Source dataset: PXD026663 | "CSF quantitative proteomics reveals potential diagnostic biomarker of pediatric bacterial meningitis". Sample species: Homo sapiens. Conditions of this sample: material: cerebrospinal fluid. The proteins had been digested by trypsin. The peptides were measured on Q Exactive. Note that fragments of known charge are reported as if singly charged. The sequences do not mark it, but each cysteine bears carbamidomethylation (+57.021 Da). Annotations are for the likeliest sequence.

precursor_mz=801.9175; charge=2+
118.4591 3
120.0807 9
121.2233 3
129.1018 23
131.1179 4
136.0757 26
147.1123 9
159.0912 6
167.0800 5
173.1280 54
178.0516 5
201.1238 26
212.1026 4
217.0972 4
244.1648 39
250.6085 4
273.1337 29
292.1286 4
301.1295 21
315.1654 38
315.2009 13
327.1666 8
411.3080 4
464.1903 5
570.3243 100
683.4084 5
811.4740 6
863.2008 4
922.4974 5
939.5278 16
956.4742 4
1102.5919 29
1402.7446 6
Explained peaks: 147.1123 = y1, 244.1648 = y2, 315.2009 = y3, 570.3243 = y6, 683.4084 = y7, 811.4740 = y8, 939.5278 = y9, 1102.5919 = y10, 201.1238 = b2, 315.1654 = b3, 129.1018 = y1-H2O, 922.4974 = y9-NH3, 173.1280 = a2, 273.1337 = NW-CO internal, 292.1286 = YQ internal, 301.1295 = NW internal, 327.1666 = PGTA internal, 464.1903 = NWY internal, 136.0757 = immonium Y, 159.0912 = immonium W
Candidate: TVNWYQQLPGTAPK (99%)
Formula: C74H111N19O21 | Monoisotopic mass: 1601.8202 Da | Precursor error: +0.2 ppm | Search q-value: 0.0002 | Termini: one end was not made by the enzyme | Residues the ladder does not order: T1-V2, P9-T11